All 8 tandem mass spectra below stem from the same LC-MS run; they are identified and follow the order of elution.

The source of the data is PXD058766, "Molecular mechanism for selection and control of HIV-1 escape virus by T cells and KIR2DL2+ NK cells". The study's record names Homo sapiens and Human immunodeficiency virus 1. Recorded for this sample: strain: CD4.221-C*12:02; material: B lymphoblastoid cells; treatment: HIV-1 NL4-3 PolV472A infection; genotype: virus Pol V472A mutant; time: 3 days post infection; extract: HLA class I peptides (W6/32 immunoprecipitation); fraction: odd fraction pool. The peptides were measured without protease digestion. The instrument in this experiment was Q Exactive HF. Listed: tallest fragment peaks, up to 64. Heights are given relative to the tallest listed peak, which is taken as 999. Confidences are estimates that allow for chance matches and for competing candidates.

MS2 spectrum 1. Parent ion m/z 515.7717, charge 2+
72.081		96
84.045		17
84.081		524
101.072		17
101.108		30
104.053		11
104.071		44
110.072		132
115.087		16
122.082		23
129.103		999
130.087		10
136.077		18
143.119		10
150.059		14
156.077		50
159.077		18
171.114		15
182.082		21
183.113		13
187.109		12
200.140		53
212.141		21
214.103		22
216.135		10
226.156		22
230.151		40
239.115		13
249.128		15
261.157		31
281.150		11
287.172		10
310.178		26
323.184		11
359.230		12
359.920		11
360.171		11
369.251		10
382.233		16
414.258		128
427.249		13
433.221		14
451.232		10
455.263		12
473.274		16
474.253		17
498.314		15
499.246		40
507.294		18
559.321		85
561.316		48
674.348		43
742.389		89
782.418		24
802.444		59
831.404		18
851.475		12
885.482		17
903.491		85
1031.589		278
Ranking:
1. KASKETHVM (0.90)
Molecular formula: C43H75N13O14S
Share of listed intensity explained: 28%
Neutral mass: 1029.529 Da
Residues whose order the peaks leave open: K1-A2, K4-T6
Ion assignments:
m/z 150.059: y1
m/z 249.128: y2
m/z 831.404: y7
m/z 200.140: b2
m/z 287.172: b3
m/z 323.184: b6^2
m/z 782.418: b7
m/z 183.113: b2-NH3
m/z 101.108: a1
m/z 72.081: Imm-V
m/z 84.045: Imm-E-H2O
m/z 84.081: Imm-K-NH3
m/z 104.053: Imm-M
m/z 110.072: Imm-H

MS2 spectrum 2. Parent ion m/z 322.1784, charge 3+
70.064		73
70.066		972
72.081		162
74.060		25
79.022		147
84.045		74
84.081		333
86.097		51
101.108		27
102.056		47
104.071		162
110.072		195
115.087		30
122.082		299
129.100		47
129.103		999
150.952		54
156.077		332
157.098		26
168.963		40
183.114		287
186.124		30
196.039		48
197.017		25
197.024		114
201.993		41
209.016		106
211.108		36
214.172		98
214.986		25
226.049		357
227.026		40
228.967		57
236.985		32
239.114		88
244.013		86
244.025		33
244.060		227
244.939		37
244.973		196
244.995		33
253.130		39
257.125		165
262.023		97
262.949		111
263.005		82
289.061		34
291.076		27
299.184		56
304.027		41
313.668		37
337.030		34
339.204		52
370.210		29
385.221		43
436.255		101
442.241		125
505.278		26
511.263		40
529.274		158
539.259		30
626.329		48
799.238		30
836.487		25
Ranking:
1. (-17.03)-QVKPSGKTH (0.99)
Molecular formula: C42H69N13O13
Share of listed intensity explained: 45%
Neutral mass: 963.513 Da
Residues whose order the peaks leave open: Q1-V2
Ion assignments:
m/z 156.077: y1
m/z 257.125: y2
m/z 385.221: y3
m/z 442.241: y4
m/z 529.274: y5
m/z 626.329: y6
m/z 313.668: y6^2
m/z 211.108: b2
m/z 339.204: b3
m/z 436.255: b4
m/z 239.114: y2-H2O
m/z 511.263: y5-H2O
m/z 505.278: b5-H2O
m/z 84.045: a1
m/z 183.114: a2
m/z 370.210: internal KPSG
m/z 70.066: Imm-P
m/z 72.081: Imm-V
m/z 74.060: Imm-T
m/z 84.081: Imm-K-NH3
m/z 101.108: Imm-K
m/z 110.072: Imm-H

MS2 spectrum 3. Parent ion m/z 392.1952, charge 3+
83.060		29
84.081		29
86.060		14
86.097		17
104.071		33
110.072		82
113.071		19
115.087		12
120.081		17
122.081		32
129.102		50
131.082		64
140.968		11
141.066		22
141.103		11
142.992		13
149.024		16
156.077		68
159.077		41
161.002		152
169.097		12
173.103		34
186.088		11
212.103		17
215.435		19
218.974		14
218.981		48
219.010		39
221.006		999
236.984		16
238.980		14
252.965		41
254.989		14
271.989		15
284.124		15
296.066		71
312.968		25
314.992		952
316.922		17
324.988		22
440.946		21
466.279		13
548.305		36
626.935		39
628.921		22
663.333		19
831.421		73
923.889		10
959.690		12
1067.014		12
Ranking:
1. ASANPADHRVH (0.90)
Molecular formula: C48H75N19O16
Share of listed intensity explained: 12%
Neutral mass: 1173.564 Da
Residues whose order the peaks leave open: A1-S2, A3-N4, P5-A6, H8-V10
Ion assignments:
m/z 156.077: y1
m/z 548.305: y4
m/z 663.333: y5
m/z 831.421: y7
m/z 159.077: b2
m/z 141.066: b2-H2O
m/z 212.103: b3-H2O
m/z 131.082: a2
m/z 110.072: Imm-H

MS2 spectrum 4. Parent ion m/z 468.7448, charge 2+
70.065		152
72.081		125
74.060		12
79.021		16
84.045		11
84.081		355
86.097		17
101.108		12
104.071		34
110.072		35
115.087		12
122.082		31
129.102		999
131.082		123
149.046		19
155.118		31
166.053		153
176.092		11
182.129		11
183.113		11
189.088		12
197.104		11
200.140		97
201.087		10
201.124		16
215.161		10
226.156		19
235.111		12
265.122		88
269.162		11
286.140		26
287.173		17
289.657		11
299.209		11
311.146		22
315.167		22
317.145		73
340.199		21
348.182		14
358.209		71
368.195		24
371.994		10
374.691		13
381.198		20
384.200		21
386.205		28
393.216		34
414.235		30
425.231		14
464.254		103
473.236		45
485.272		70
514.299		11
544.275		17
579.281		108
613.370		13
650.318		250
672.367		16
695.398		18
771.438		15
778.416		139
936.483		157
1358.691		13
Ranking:
1. SAKADAKVM(+15.99) (0.99)
Molecular formula: C38H69N11O14S
Share of listed intensity explained: 51%
Neutral mass: 935.475 Da
Residues whose order the peaks leave open: none
Ion assignments:
m/z 166.053: y1
m/z 265.122: y2
m/z 393.216: y3
m/z 464.254: y4
m/z 579.281: y5
m/z 650.318: y6
m/z 778.416: y7
m/z 425.231: y8^2
m/z 287.173: b3
m/z 358.209: b4
m/z 473.236: b5
m/z 544.275: b6
m/z 672.367: b7
m/z 771.438: b8
m/z 201.124: y2-CH4SO
m/z 381.198: y7-NH3^2
m/z 269.162: b3-H2O
m/z 340.199: b4-H2O
m/z 131.082: a2
m/z 936.483: precursor
m/z 299.209: internal AKV
m/z 315.167: internal KAD
m/z 386.205: internal AKAD
m/z 414.235: internal DAKV
m/z 72.081: Imm-V
m/z 84.081: Imm-K-NH3
m/z 101.108: Imm-K

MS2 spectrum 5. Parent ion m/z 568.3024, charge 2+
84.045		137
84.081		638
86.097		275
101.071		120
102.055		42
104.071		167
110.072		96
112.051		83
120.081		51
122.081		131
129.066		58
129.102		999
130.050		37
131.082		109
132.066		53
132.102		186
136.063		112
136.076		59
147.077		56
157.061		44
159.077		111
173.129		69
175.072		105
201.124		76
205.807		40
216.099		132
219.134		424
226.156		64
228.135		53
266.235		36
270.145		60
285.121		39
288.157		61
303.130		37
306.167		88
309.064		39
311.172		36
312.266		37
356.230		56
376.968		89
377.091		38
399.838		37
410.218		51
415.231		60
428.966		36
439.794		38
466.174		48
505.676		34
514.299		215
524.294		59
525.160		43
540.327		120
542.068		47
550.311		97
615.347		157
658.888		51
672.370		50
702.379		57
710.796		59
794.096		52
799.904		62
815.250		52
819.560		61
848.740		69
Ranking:
1. SAKQVTSQSSL (0.99)
Molecular formula: C46H82N14O19
Share of listed intensity explained: 43%
Neutral mass: 1134.590 Da
Residues whose order the peaks leave open: S1-A2, K3-Q4
Ion assignments:
m/z 132.102: y1
m/z 219.134: y2
m/z 306.167: y3
m/z 159.077: b2
m/z 415.231: b4
m/z 514.299: b5
m/z 615.347: b6
m/z 702.379: b7
m/z 201.124: y2-H2O
m/z 288.157: y3-H2O
m/z 270.145: b3-NH3
m/z 131.082: a2
m/z 285.121: internal SQS-H2O
m/z 303.130: internal SQS
m/z 356.230: internal KQV
m/z 84.045: Imm-Q-NH3
m/z 84.081: Imm-K-NH3
m/z 86.097: Imm-L/I
m/z 101.071: Imm-Q

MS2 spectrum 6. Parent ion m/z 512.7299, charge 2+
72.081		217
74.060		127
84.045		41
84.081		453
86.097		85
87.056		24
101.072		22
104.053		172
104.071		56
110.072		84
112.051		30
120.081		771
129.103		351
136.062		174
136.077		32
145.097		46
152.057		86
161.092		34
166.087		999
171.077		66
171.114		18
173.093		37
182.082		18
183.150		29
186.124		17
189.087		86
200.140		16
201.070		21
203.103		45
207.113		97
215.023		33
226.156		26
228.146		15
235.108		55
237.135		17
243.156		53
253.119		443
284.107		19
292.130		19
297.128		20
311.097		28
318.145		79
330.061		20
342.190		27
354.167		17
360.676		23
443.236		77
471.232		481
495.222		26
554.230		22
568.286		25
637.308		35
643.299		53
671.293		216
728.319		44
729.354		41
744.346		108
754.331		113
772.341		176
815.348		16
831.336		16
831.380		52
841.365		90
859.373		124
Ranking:
1. RANEPCTSF (0.99)
Molecular formula: C42H65N13O15S
Share of listed intensity explained: 62%
Neutral mass: 1023.445 Da
Residues whose order the peaks leave open: R1-A2
Ion assignments:
m/z 166.087: y1
m/z 253.119: y2
m/z 354.167: y3
m/z 554.230: y5
m/z 228.146: b2
m/z 342.190: b3
m/z 471.232: b4
m/z 568.286: b5
m/z 671.293: b6
m/z 772.341: b7
m/z 859.373: b8
m/z 235.108: y2-H2O
m/z 754.331: b7-H2O
m/z 841.365: b8-H2O
m/z 443.236: a4
m/z 643.299: a6
m/z 744.346: a7
m/z 831.380: a8
m/z 161.092: internal TS-CO
m/z 171.077: internal TS-H2O
m/z 189.087: internal TS
m/z 201.070: internal PC
m/z 74.060: Imm-T
m/z 84.045: Imm-E-H2O
m/z 87.056: Imm-N
m/z 120.081: Imm-F

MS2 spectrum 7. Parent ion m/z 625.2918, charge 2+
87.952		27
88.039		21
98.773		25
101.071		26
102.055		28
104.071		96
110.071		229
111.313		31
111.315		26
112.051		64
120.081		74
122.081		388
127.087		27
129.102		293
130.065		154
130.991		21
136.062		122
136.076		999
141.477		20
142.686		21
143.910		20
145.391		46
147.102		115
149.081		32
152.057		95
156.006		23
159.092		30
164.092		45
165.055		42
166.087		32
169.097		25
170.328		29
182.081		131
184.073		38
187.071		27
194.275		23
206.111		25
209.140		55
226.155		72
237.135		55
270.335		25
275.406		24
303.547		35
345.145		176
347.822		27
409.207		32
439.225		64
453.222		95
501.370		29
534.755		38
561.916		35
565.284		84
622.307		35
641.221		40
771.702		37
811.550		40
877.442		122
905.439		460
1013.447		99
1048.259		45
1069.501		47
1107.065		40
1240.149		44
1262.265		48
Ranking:
1. HVRGDGPWYY (0.98)
Molecular formula: C59H76N16O15
Share of listed intensity explained: 49%
Neutral mass: 1248.569 Da
Residues whose order the peaks leave open: H1-V2, R3-D5, P7-W8
Ion assignments:
m/z 182.081: y1
m/z 345.145: y2
m/z 1013.447: y8
m/z 237.135: b2
m/z 565.284: b5
m/z 622.307: b6
m/z 905.439: b8
m/z 453.222: b8^2
m/z 534.755: b9^2
m/z 209.140: a2
m/z 877.442: a8
m/z 88.039: Imm-D
m/z 110.071: Imm-H
m/z 136.076: Imm-Y
m/z 159.092: Imm-W

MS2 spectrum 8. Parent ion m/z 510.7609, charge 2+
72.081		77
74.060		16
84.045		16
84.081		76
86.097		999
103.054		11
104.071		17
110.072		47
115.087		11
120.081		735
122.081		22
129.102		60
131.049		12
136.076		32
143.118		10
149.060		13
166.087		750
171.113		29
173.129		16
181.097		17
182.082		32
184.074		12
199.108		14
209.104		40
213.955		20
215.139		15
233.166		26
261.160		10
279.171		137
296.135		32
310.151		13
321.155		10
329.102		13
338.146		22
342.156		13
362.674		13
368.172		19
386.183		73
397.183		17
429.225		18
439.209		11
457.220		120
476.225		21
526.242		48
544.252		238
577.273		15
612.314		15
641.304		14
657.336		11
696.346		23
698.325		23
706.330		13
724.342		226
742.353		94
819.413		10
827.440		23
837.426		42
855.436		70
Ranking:
1. FTHASPTLF (0.99)
Molecular formula: C49H69N11O13
Share of listed intensity explained: 86%
Neutral mass: 1019.507 Da
Residues whose order the peaks leave open: F1-H3
Ion assignments:
m/z 166.087: y1
m/z 279.171: y2
m/z 386.183: b3
m/z 457.220: b4
m/z 544.252: b5
m/z 641.304: b6
m/z 321.155: b6^2
m/z 742.353: b7
m/z 855.436: b8
m/z 261.160: y2-H2O
m/z 368.172: b3-H2O
m/z 439.209: b4-H2O
m/z 526.242: b5-H2O
m/z 724.342: b7-H2O
m/z 362.674: b7-H2O^2
m/z 837.426: b8-H2O
m/z 429.225: a4
m/z 827.440: a8
m/z 171.113: internal PT-CO
m/z 181.097: internal PT-H2O
m/z 199.108: internal PT
m/z 209.104: internal HA
m/z 215.139: internal TL
m/z 296.135: internal HAS
m/z 310.151: internal THA
m/z 397.183: internal THAS
m/z 74.060: Imm-T
m/z 86.097: Imm-L/I
m/z 110.072: Imm-H
m/z 120.081: Imm-F